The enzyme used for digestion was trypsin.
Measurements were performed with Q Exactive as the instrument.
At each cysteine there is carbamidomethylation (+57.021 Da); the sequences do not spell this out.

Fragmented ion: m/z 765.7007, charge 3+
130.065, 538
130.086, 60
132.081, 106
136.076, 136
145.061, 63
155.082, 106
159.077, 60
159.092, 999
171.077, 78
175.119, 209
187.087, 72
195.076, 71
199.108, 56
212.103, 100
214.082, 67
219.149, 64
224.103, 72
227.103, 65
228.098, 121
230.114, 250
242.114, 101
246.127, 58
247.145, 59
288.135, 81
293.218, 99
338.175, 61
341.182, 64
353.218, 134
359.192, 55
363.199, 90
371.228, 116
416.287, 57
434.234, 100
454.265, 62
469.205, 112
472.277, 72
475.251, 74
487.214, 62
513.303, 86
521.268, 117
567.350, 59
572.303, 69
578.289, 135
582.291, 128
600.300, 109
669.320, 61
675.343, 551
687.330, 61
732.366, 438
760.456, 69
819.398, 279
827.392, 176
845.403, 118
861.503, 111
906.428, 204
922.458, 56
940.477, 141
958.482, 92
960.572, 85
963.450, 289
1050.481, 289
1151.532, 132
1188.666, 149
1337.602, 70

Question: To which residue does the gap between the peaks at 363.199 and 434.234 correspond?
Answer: The step is 71.035; alanine (A) has residue mass 71.037 and matches it.

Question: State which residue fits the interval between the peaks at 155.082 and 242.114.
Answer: The observed gap, 87.032, agrees with the residue mass of serine (S), 87.032.

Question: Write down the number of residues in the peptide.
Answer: Residues: 25.

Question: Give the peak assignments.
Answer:
internal GS	145.061
b2	155.082
internal GT	159.077
immonium W	159.092
y1	175.119
internal GPG	212.103
b3-H2O	224.103
b3	242.114
internal WT	288.135
y7 2+	338.175
internal SGTL	359.192
y3	363.199
y4	434.234
b6-H2O	469.205
b6	487.214
y5	521.268
a7	572.303
y6	578.289
b7-H2O	582.291
b7	600.300
y7	675.343
b8	687.330
y8	732.366
y9	819.398
b10-H2O	827.392
b10	845.403
y10	906.428
b11-H2O	940.477
b11	958.482
y11	963.450
y12	1050.481
y13	1151.532
y14	1337.602

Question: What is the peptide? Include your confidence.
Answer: PGSSGTLSASIWTSGSSGPGSASTR
Chance of being right: 0.99

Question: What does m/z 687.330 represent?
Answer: The ion at m/z 687.330 is b8, corresponding to the first 8 residues (PGSSGTLS), charge 1+.